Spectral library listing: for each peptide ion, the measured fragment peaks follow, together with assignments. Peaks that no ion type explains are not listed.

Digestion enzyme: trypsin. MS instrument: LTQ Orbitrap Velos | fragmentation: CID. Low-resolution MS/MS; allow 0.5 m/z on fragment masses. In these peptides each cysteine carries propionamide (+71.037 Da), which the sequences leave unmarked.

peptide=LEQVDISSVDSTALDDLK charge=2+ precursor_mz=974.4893
<pre>
371.2	499 = b3,
470.3	396 = b4,
490.2	590 = y4,
567.2	679 = b5-H2O,
585.3	964 = b5,
603.3	631 = y5,
674.4	1201 = y6,
680.5	351 = b6-H2O,
698.3	2094 = b6,
699.4	365 = b6 M+1,
775.4	782 = y7,
785.5	900 = b7,
853.6	1517 = y16++,
862.4	1676 = y8,
863.4	502 = y8 M+1,
872.5	626 = b8,
918.2	690 = y17++,
953.4	1741 = b9-H2O,
959.4	357 = y9-H2O,
1076.6	1609 = y10,
1077.5	586 = y10 M+1,
1086.5	518 = b10,
1163.6	4233 = y11,
1164.6	1523 = y11 M+1,
1232.6	584 = y12-H2O,
1250.7	10000 = y12,
1251.7	3621 = y12 M+1,
1363.7	1464 = y13,
1364.8	917 = y13 M+1,
1478.8	2700 = y14,
1479.8	876 = y14 M+1,
1573.7	390 = b15,
1577.8	947 = y15,
1578.9	332 = y15 M+1,
1801.9	340 = b17
</pre>
Estimated confidence: 99%